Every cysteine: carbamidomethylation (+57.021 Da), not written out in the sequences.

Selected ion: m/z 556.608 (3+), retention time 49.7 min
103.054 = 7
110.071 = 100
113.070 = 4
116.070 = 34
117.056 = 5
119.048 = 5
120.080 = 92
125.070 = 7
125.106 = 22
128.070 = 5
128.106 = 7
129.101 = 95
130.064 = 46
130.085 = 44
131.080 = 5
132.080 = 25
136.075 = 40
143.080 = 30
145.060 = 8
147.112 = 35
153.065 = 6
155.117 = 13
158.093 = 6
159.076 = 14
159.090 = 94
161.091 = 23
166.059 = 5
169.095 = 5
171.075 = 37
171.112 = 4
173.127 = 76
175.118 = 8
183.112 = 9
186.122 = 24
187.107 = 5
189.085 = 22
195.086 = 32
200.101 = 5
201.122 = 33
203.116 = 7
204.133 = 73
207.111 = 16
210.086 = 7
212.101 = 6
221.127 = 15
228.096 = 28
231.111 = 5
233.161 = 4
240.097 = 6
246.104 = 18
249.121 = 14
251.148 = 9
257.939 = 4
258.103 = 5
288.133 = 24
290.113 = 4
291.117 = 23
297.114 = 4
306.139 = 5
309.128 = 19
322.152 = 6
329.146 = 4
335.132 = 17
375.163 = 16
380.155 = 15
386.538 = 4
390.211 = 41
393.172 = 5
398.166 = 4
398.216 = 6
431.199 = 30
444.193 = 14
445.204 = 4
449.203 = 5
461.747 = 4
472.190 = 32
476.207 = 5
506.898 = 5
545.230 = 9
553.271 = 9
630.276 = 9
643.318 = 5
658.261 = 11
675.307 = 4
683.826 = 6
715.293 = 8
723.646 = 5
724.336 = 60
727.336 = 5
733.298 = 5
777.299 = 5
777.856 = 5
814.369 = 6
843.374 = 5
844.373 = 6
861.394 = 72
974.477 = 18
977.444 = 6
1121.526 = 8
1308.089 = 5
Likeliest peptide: LSTSGTFIHGNYWGK
Assignment confidence: 99%
Modified residues: none; Molecular formula: C77H110N20O22; Bonds covered: 9 of 14; Source protein: Lipoprotein (SCO4934, Q9EWW2); Position in protein: 327-341; Organism: Streptomyces coelicolor; Neutral mass: 1666.802 Da; Order taken from the database: L1-S2, S4-F7, G10-N11
Explained peaks: [(110.07, "immonium H"), (120.08, "immonium F"), (129.10, "y1-H2O"), (130.09, "y1-NH3"), (131.08, "internal-GT-CO"), (136.08, "immonium Y"), (145.06, "internal-SG"), (147.11, "y1"), (159.08, "internal-GT"), (159.09, "immonium W"), (161.09, "internal-ST-CO"), (171.08, "internal-ST-H2O"), (173.13, "a2"), (183.11, "b2-H2O"), (186.12, "y2-H2O"), (187.11, "y2-NH3"), (189.09, "internal-ST"), (195.09, "internal-HG"), (201.12, "b2"), (204.13, "y2"), (221.13, "internal-TF-CO"), (228.10, "internal-TSG-H2O"), (231.11, "internal-TF-H2O"), (246.10, "internal-TSG"), (249.12, "internal-TF"), (251.15, "internal-IH"), (309.13, "internal-HGN"), (335.13, "internal-GNY"), (390.21, "y3"), (393.17, "internal-SGTF"), (398.22, "internal-FIH"), (431.20, "y7++"), (472.19, "internal-HGNY"), (553.27, "y4"), (675.31, "y12-NH3++"), (683.83, "y12++"), (724.34, "y6"), (844.37, "y7-NH3"), (861.39, "y7"), (974.48, "y8")]

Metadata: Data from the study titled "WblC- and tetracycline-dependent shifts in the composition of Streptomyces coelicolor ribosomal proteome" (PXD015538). Species of origin: Streptomyces coelicolor A3(2). Sample conditions: strain: A3(2); material: 70S ribosome fraction; genotype: wild type; treatment: untreated. Digestion: trypsin. Instrument used: Q Exactive. Fragmentation used: HCD.